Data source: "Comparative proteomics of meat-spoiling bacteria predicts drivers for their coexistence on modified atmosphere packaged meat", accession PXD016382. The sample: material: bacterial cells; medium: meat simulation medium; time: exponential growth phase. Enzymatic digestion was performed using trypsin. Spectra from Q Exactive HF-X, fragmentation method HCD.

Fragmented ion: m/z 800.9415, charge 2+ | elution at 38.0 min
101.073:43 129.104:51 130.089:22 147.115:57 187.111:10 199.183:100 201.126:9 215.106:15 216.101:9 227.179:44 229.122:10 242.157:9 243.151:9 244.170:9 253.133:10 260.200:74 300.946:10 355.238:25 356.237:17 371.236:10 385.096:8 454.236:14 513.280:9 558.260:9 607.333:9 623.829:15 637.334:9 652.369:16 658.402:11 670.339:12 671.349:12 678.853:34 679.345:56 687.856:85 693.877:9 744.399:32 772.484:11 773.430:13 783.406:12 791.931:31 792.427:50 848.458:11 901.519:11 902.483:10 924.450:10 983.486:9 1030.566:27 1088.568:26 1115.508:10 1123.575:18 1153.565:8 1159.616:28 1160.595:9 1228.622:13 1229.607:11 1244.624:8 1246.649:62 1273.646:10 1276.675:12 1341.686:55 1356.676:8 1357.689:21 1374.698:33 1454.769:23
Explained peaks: y1 = 147.12, y2 = 260.20, y6 = 772.48, y7 = 901.52, y8 = 1030.57, y9 = 1159.62, y10 = 1246.65, y10^2 = 623.83, y11 = 1374.70, y11^2 = 687.86, y12^2 = 744.40, b2 = 227.18, b3 = 355.24, b11 = 1341.69, b11^2 = 671.35, b12 = 1454.77, y1-H2O = 129.10, y1-NH3 = 130.09, y3-H2O = 371.24, y10-H2O = 1228.62, y10-NH3 = 1229.61, y11-NH3 = 1357.69, y11-H2O^2 = 678.85, y11-NH3^2 = 679.35, a2 = 199.18, precursor-H2O^2 = 791.93, precursor-NH3^2 = 792.43, int QS = 216.10, imm. Q = 101.07
Top candidate: LIQSEEENRLEIK, probability 99%
Modified residues: none | Molecular formula: C68H117N19O25 | Monoisotopic mass: 1599.8468 Da | Matched intensity: 73% | Bond coverage: 9 of 12 | Source protein: Septation ring formation regulator EzrA (ezrA, A0AAW9JUH8) | Precursor neutral mass: 1599.868 Da | Residues whose order the peaks leave open: N8-E11